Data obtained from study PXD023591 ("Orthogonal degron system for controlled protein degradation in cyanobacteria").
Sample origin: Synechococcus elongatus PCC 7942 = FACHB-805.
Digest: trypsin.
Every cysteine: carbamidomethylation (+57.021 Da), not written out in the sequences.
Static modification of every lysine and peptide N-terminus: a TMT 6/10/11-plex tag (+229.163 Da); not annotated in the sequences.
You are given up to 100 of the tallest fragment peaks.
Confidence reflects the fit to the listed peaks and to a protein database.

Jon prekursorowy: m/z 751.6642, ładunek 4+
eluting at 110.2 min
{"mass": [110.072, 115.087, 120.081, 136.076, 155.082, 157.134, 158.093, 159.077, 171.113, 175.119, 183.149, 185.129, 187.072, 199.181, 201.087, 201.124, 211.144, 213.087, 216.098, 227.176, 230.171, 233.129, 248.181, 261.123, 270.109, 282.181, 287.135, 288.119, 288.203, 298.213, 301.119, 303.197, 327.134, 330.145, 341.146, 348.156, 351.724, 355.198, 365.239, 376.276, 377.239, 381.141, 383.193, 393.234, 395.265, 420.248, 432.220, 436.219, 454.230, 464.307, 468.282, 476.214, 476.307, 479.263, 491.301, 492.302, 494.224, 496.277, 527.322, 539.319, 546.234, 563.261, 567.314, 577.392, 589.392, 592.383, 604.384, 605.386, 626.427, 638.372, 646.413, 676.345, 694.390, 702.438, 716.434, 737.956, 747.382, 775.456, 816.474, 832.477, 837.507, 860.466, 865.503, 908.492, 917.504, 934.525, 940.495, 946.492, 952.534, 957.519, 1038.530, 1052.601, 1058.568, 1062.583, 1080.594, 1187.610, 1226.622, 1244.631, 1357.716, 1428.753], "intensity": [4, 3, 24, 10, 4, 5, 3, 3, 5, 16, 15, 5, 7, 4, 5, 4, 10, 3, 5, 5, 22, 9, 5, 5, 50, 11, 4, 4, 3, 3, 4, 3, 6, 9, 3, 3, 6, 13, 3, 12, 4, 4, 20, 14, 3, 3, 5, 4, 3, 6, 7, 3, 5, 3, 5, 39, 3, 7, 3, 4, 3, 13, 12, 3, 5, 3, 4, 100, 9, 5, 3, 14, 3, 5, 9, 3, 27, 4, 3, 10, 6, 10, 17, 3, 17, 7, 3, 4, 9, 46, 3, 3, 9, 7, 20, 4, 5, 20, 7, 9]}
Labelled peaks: [(175.119, "y1"), (432.220, "y3"), (563.261, "y4"), (676.345, "y5"), (747.382, "y6"), (860.466, "y7"), (957.519, "y8"), (479.263, "y8(2+)"), (1058.568, "y9"), (1187.610, "y10"), (1244.631, "y11"), (1357.716, "y12"), (1428.753, "y13"), (393.234, "b1"), (492.302, "b2"), (605.386, "b3"), (702.438, "b4"), (865.503, "b5"), (952.534, "b6"), (1080.594, "b7"), (158.093, "y1-NH3"), (287.135, "y2-NH3"), (546.234, "y4-NH3"), (940.495, "y8-NH3"), (1226.622, "y11-H2O"), (934.525, "b6-H2O"), (1062.583, "b7-H2O"), (365.239, "a1"), (464.307, "a2"), (577.392, "a3"), (837.507, "a5"), (1052.601, "a7"), (155.082, "PG internal"), (157.134, "LA-CO internal"), (159.077, "GE-CO internal"), (171.113, "IG internal"), (183.149, "LP-CO internal"), (185.129, "LA internal"), (187.072, "GE internal"), (199.181, "LL-CO internal"), (211.144, "LP internal"), (216.098, "SQ internal"), (227.176, "LL internal"), (233.129, "PY-CO internal"), (261.123, "PY internal"), (270.109, "PGD internal"), (282.181, "PLA internal"), (288.119, "GET internal"), (298.213, "LLA internal"), (330.145, "PYS-H2O internal"), (348.156, "PYS internal"), (383.193, "PGDL internal"), (395.265, "PLAI internal"), (476.214, "PYSQ internal"), (496.277, "PGDLL internal"), (567.314, "PGDLLA internal"), (136.076, "Imm-Y"), (230.171, "tag ion")]
Best match: YVLPYSQPGDLLAIGETPLAIMQER
Chance of being right: 90%
Other possibilities: none
Elemental formula: C134[13C]4H220N31[15N]O40S | Mass error: +9.5 ppm | Matched intensity: 75% | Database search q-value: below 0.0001 | Measured neutral mass: 3002.628 Da | Order not shown by the fragments: P8-L12, Q23-E24